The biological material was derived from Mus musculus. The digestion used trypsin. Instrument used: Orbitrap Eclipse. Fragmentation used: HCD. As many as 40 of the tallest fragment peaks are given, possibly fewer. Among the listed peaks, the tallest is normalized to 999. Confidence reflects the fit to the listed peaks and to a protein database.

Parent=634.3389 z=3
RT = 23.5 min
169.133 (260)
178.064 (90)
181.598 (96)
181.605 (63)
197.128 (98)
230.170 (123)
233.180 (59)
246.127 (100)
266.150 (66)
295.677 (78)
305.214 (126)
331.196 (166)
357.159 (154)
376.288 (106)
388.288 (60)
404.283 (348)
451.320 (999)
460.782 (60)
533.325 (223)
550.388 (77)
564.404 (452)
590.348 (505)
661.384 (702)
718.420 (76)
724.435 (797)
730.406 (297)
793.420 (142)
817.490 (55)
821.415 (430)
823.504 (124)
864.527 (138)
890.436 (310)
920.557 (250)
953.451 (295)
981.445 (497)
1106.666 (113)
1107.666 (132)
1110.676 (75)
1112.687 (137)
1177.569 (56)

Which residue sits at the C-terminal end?
That is lysine (K).

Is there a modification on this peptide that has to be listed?
Yes. Present: a TMTpro tag on the N-terminus, carbamidomethylation on C5, carbamidomethylation on C6, carbamidomethylation on C9 and a TMTpro tag on K11.

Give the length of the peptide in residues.
It has 11 residues.

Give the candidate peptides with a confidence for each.
[+304.2071]-VEGAC[+57.0215]C[+57.0215]PVC[+57.0215]LK[+304.2071]
How sure: near certain, 99%

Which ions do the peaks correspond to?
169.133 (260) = int. PV-CO
178.064 (90) = unassigned
181.598 (96) = unassigned
181.605 (63) = unassigned
197.128 (98) = int. PV
230.170 (123) = unassigned
233.180 (59) = unassigned
246.127 (100) = unassigned
266.150 (66) = unassigned
295.677 (78) = unassigned
305.214 (126) = whole tag
331.196 (166) = unassigned
357.159 (154) = int. C[+57.0215]PV
376.288 (106) = a1
388.288 (60) = unassigned
404.283 (348) = b1
451.320 (999) = y1
460.782 (60) = y5++
533.325 (223) = b2
550.388 (77) = unassigned
564.404 (452) = y2
590.348 (505) = b3
661.384 (702) = b4
718.420 (76) = unassigned
724.435 (797) = y3
730.406 (297) = unassigned
793.420 (142) = a5
817.490 (55) = unassigned
821.415 (430) = b5
823.504 (124) = y4
864.527 (138) = unassigned
890.436 (310) = unassigned
920.557 (250) = y5
953.451 (295) = a6
981.445 (497) = b6
1106.666 (113) = unassigned
1107.666 (132) = unassigned
1110.676 (75) = unassigned
1112.687 (137) = unassigned
1177.569 (56) = b8